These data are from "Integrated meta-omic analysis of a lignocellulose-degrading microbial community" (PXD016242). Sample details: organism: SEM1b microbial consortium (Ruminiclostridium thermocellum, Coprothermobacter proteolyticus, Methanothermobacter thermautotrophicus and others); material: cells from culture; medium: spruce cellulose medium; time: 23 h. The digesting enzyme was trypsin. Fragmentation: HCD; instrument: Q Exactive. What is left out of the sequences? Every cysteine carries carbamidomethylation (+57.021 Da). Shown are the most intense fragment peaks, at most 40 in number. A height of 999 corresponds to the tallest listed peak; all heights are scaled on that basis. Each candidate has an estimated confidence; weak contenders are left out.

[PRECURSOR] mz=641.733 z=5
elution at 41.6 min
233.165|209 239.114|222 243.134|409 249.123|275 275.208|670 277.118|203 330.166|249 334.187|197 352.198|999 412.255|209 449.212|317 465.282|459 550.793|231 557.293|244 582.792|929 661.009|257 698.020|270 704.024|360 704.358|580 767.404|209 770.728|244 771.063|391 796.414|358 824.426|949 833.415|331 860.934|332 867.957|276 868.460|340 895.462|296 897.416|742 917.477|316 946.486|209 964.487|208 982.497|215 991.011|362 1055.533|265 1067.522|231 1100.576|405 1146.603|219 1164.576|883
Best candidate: ITHISTGGGASLEFLEGKELPGIACLM[+31.9898]DKK (prob. 85%)
Elemental formula: C139H230N36O46S2
Explained intensity: 80%
Protein: Phosphoglycerate kinase (pgk, L7VTZ3)
Residues: 369-398
Protein's organism: Thermoclostridium stercorarium
Stretches of unproven order: I1-H3, S5-G8, G17-E19, G22-I23, A24-D28
Matched peaks:
- 275.208: y2
- 897.416: y7
- 449.212: y7^2
- 1067.522: y9
- 1164.576: y10
- 582.792: y10^2
- 796.414: y14^2
- 860.934: y15^2
- 917.477: y16^2
- 991.011: y17^2
- 661.009: y17^3
- 1055.533: y18^2
- 704.024: y18^3
- 770.728: y20^3
- 352.198: b3
- 465.282: b4
- 767.404: b8
- 824.426: b9
- 895.462: b10
- 982.497: b11
- 964.487: b19^2
- 334.187: b3-H2O
- 239.114: int TH
- 243.134: int LE
- 249.123: int EF-CO
- 277.118: int EF
- 330.166: int SLE
- 704.358: y18^3 13C
- 771.063: y20^3 13C